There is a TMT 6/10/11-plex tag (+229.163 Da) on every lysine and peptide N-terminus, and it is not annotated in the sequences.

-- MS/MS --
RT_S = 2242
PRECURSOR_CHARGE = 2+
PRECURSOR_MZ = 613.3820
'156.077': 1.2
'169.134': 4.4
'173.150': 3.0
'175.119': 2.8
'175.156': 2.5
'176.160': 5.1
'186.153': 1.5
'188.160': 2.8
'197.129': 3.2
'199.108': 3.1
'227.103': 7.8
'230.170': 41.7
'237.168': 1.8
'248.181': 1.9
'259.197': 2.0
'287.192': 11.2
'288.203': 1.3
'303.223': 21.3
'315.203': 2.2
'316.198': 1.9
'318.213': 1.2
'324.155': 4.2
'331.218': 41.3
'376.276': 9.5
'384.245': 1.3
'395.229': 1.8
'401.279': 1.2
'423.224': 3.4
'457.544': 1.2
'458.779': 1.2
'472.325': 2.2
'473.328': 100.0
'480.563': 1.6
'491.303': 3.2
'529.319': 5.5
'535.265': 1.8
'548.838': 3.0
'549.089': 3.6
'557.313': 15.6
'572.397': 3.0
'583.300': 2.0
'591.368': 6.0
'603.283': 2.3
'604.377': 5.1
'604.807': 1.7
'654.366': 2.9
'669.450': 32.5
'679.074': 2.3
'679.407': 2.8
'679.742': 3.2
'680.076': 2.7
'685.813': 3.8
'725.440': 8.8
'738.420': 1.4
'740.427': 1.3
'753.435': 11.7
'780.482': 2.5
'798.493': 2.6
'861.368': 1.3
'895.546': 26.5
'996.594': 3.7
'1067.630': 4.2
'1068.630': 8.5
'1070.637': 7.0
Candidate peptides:
1. TPEPVPK (99%)
Explained intensity: 75%; Bond coverage: 6 of 6; Neutral mass: 1224.749 Da
Ions assigned: 169.134 -> int(PV-CO) | 197.129 -> int(PV) | 199.108 -> int(PE-CO) | 227.103 -> int(PE) | 230.170 -> tag ion | 303.223 -> a1 | 324.155 -> int(PEP) | 331.218 -> b1 | 376.276 -> y1 | 423.224 -> int(PEPV) | 473.328 -> y2 | 529.319 -> a3 | 557.313 -> b3 | 572.397 -> y3 | 604.377 -> precursor-H2O++ | 654.366 -> b4 | 669.450 -> y4 | 725.440 -> a5 | 753.435 -> b5 | 780.482 -> y5-H2O | 798.493 -> y5 | 895.546 -> y6

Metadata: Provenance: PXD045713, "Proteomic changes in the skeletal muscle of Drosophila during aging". Material from Drosophila melanogaster was analysed. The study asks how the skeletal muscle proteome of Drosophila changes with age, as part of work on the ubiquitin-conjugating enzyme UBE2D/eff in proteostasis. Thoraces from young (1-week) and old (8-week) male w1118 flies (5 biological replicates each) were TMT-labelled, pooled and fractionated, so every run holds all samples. The proteins were cleaved with trypsin. For these measurements the instrument was Orbitrap Fusion and fragmentation was done by HCD.